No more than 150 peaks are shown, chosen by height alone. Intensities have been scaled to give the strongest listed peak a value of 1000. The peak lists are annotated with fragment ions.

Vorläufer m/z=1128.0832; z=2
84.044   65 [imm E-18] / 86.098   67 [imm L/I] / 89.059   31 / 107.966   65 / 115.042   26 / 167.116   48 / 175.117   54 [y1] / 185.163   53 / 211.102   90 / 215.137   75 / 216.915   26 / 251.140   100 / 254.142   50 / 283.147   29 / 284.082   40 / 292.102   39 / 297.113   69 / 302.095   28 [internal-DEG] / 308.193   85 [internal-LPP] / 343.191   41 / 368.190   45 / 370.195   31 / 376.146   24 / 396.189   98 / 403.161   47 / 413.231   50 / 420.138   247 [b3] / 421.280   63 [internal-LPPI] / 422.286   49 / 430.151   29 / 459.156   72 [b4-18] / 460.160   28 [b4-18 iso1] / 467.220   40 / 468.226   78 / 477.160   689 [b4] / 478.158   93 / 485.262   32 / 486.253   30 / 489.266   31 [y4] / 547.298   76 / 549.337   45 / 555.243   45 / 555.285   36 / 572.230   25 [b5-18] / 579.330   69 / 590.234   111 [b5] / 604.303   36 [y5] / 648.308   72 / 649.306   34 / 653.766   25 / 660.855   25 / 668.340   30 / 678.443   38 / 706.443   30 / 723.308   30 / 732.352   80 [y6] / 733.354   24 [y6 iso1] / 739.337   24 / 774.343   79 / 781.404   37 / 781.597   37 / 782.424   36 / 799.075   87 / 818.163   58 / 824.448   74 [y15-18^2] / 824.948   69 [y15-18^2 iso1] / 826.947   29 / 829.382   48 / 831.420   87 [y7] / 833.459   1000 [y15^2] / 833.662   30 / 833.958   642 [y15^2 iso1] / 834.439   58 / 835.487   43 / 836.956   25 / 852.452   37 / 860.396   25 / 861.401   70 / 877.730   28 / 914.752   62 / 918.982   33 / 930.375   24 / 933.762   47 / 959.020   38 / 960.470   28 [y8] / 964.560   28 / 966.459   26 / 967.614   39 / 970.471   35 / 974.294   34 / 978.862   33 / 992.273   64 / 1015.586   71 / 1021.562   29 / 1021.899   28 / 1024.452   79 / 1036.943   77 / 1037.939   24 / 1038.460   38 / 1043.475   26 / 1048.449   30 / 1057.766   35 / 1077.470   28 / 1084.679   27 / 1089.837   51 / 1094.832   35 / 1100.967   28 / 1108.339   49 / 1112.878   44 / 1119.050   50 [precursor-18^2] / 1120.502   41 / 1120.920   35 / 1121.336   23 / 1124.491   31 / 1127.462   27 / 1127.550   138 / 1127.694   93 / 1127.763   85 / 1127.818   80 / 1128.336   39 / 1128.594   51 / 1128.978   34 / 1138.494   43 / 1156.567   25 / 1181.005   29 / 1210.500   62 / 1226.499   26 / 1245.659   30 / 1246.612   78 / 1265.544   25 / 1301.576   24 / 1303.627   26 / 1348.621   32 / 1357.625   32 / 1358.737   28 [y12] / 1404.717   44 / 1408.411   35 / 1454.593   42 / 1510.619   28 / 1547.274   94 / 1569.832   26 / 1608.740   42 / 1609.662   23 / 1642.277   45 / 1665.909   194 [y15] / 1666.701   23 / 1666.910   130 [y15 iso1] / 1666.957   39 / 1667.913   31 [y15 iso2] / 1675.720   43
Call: (+27.99)-FDEGLPPILTALEVQDNSIR
Match probability: 40%
Not ruled out: none
Observed mass: 2254.152 Da

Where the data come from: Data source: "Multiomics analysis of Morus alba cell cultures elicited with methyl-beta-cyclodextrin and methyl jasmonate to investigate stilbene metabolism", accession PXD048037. organism=Morus alba. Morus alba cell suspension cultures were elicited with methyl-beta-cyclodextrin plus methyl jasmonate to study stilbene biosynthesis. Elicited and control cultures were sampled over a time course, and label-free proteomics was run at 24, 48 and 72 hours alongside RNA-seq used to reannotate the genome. Conditions of this sample: material: suspension culture cells; extract: total protein, phenol extraction, tryptic digest; time: 72 h. The proteins were cleaved with trypsin. The fragmentation method was CID, and the measurements were made on 6550 iFunnel Q-TOF LC/MS.